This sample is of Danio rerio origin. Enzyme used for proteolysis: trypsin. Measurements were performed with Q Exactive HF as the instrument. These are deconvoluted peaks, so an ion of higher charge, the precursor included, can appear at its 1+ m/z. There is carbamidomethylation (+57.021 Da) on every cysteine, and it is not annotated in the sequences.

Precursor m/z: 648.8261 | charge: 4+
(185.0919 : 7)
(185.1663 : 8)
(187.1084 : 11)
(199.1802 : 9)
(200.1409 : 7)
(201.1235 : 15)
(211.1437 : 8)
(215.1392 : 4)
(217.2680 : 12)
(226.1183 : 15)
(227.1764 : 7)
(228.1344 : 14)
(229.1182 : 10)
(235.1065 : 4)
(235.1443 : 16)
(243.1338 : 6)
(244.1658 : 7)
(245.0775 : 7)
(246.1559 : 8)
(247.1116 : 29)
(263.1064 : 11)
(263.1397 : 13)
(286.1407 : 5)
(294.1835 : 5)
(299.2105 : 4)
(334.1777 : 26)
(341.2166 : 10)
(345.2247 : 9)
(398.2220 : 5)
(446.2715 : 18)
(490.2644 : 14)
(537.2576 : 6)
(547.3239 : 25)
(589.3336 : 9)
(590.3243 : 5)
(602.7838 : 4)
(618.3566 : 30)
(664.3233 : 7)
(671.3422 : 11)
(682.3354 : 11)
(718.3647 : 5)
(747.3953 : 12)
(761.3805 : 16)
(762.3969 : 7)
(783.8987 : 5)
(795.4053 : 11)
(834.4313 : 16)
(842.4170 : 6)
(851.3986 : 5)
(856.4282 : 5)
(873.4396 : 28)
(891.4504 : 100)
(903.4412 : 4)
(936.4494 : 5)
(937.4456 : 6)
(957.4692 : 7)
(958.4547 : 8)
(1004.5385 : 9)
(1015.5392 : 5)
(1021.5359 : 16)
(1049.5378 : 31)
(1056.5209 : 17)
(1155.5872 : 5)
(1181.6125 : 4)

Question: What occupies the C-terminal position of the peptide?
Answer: R = arginine.

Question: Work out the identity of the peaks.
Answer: y2 +AR 246.1559 | y3 +V 345.2247 | y4 +T 446.2715 | y5 +T 547.3239 | y6 +A 618.3566 | y7 +E 747.3953 | y8 +S 834.4313 | y9 +G 891.4504 | y10 +L 1004.5385 | b2 +VY 263.1397 | b3 +A 334.1777 | b5 +VG 490.2644 | b6 +V 589.3336 | b8 +GD 761.3805 | y9-18 873.4396 | y16-17(2+) 851.3986 | a2 235.1443 | int. LN-28 200.1409 | int. TV 201.1235 | int. IE-28 215.1392 | int. LN 228.1344 | int. DI 229.1182 | int. YA 235.1065 | int. IE 243.1338 | int. ED 245.0775 | int. GDI 286.1407

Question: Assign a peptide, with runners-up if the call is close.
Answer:
1. VYAVGVGDIEDELNNLGSEATTVAR | 0.99

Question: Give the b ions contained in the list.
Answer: b2, b3, b5, b6 and b8.

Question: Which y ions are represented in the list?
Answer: y2, y3, y4, y5, y6, y7, y8, y9 and y10.

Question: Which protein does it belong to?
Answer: Uncharacterized protein col6a3 isoform X1 (col6a3, A0AC58GGD6), residues 12346 to 12370.

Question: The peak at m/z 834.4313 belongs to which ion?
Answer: Peak at m/z 834.4313, assigned y8: the last 8 residues (SEATTVAR), charge 1+.